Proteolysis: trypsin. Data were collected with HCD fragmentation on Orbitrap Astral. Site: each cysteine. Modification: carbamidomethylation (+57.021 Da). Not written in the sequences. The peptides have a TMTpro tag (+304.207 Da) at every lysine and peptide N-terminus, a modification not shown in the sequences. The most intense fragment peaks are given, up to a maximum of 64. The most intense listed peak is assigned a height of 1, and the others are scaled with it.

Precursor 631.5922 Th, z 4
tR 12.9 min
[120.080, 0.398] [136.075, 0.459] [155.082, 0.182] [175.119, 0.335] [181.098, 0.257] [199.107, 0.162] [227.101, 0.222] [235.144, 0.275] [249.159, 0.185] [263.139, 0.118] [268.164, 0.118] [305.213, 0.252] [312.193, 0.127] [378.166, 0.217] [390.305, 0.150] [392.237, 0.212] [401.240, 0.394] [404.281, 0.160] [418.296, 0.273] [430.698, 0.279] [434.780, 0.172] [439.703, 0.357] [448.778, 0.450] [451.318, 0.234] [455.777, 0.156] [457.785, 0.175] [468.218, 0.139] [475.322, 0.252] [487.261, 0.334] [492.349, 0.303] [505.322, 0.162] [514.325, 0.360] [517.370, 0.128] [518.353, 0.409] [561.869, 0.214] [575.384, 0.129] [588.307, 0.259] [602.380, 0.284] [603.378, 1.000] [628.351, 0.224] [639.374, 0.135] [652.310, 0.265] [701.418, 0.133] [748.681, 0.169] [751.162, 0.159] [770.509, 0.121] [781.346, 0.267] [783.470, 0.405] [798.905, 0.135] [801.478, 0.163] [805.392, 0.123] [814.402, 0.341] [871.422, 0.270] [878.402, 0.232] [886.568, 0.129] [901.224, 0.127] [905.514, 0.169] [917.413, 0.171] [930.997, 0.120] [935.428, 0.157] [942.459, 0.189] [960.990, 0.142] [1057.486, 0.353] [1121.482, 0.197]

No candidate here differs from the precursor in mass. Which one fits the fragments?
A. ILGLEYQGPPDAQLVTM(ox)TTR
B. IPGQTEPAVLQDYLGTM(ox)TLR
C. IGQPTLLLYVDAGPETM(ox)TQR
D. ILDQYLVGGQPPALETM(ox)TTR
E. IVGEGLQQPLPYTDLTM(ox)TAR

Option C, IGQPTLLLYVDAGPETM(ox)TQR. Matched b and y fragment ions: 2 for A, 3 for B, 14 for C, 2 for D and 3 for E.

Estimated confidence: high, 99%
Peak identities:
y1: 175.119
y5: 652.310
y6: 781.346
y7: 878.402
y7++: 439.703
y8: 935.428
y8++: 468.218
y10: 1121.482
y14++: 805.392
y17++: 960.990
b1: 418.296
b2: 475.322
b3: 603.378
b5: 801.478
y4-CH4SO: 487.261
y5-CH4SO: 588.307
y7-CH4SO: 814.402
y7-H2O++: 430.698
y8-CH4SO: 871.422
y8-H2O: 917.413
y9-CH4SO: 942.459
y10-CH4SO: 1057.486
b5-H2O: 783.470
a1: 390.305
a3: 575.384
int PTL: 312.193
int YVD: 378.166
int PTLLLY: 701.418
imm. Y: 136.075
tag ion: 305.213